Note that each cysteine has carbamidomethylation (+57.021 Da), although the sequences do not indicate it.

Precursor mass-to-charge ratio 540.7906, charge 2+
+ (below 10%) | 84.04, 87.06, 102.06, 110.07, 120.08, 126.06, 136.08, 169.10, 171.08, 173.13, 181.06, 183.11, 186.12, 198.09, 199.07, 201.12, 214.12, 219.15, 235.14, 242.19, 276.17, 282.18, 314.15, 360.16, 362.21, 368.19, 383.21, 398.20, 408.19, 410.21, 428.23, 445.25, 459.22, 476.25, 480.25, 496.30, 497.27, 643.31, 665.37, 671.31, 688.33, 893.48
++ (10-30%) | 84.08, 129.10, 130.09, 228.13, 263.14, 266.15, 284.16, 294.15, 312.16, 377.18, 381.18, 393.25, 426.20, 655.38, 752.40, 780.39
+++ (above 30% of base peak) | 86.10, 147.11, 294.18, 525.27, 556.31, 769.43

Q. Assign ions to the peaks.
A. 147.11 y(1) +K; 294.18 y(2) +F; 393.25 y(3) +V; 556.31 y(4) +Y; 655.38 y(5) +V; 769.43 y(6) +N; 199.07 b(2) +[Glu->pyro-Glu]-ES; 312.16 b(3) +I; 426.20 b(4) +N; 525.27 b(5) +V; 688.33 b(6) +Y; 129.10 y(1)-H2O; 130.09 y(1)-NH3; 276.17 y(2)-H2O; 752.40 y(6)-NH3; 181.06 b(2)-H2O; 294.15 b(3)-H2O; 408.19 b(4)-H2O; 671.31 b(6)-NH3; 84.04 a(1); 171.08 a(2); 284.16 a(3); 398.20 a(4); 497.27 a(5); 173.13 SI-CO internal; 183.11 SI-H2O internal; 186.12 NV-CO internal; 201.12 SI internal; 214.12 NV internal; 228.13 IN internal; 235.14 VY-CO internal; 263.14 VY internal; 362.21 VYV internal; 377.18 NVY internal; 410.21 YVF internal; 476.25 NVYV internal; 84.08 imm K-NH3; 86.10 imm L/I; 87.06 imm N; 102.06 imm E; 120.08 imm F; 136.08 imm Y

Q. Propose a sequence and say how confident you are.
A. [Glu->pyro-Glu]-ESINVYVFK 99%

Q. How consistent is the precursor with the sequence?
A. Theory gives m/z 540.7898; the error is then +1.4 ppm.

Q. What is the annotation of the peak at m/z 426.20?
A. The signal at m/z 426.20 corresponds to b(4), namely the first 4 residues (ESIN), charge 1+.